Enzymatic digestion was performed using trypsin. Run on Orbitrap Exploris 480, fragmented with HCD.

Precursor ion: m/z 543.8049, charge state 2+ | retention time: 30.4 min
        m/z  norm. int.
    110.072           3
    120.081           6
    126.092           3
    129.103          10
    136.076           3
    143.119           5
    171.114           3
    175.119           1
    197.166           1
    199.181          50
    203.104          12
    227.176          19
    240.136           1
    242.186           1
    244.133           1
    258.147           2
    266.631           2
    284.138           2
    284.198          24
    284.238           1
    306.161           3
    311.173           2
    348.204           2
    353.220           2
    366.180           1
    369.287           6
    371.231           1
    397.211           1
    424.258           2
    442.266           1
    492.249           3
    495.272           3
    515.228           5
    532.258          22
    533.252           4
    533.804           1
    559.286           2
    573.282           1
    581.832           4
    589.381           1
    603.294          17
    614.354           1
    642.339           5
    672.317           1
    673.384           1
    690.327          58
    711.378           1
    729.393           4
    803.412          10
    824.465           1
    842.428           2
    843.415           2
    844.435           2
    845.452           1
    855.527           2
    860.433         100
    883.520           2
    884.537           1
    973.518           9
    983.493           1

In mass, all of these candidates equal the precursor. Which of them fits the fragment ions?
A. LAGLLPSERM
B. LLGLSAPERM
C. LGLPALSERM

Option B. Count of matched b and y ions: 3 for A, 9 for B and 5 for C.

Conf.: high
Marked peaks: 860.433 [y8], 690.327 [y6], 199.181 [a2], 284.198 [b3], 532.258 [y4], 227.176 [b2], 603.294 [y5], 803.412 [y7], 973.518 [y9], 515.228 [y4-NH3], 143.119 [LG-CO internal], 171.114 [LG internal], 306.161 [y2], 842.428 [y8-H2O], 258.147 [GLS internal], 843.415 [y8-NH3], 240.136 [GLS-H2O internal], 672.317 [y6-H2O], 371.231 [LGLS internal]